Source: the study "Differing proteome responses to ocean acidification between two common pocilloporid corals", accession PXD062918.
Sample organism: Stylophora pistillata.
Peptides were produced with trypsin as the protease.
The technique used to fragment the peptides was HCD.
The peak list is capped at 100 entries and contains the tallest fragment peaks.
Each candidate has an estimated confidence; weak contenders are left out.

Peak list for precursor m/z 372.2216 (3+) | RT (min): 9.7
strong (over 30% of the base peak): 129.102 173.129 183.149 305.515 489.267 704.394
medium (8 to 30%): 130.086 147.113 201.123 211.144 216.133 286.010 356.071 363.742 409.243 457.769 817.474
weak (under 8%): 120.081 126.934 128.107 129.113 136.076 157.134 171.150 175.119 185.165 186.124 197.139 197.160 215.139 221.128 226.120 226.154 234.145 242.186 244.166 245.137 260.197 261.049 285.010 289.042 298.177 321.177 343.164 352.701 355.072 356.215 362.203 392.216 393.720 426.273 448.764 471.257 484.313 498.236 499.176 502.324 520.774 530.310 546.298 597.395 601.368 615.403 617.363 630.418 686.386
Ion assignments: y1-H2O (129.10), y1-NH3 (130.09), y1 (147.11), a2 (173.13), int LP-CO (183.15), b2 (201.12), int LP (211.14), y2-H2O (216.13), int KP (226.15), y2 (234.15), y5²⁺ (245.14), b3 (298.18), y9³⁺ (305.52), y3 (321.18), int PASS (343.16), y7²⁺ (352.70), y4 (392.22), y8²⁺ (409.24), int PLSK (426.27), y9-H2O²⁺ (448.76), y9²⁺ (457.77), y5-H2O (471.26), y5 (489.27), y6 (617.36), y7-H2O (686.39), y7 (704.39), y8 (817.47)
Assignment: SLPLSKPASSK (confidence 0.99)
Modified residues: none
Calculated monoisotopic mass: 1113.6394 Da
Intensity explained: 76%
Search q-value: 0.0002
Source protein: Programmed cell death 6-interacting protein (PDCD6IP, A0A2B4SVC1)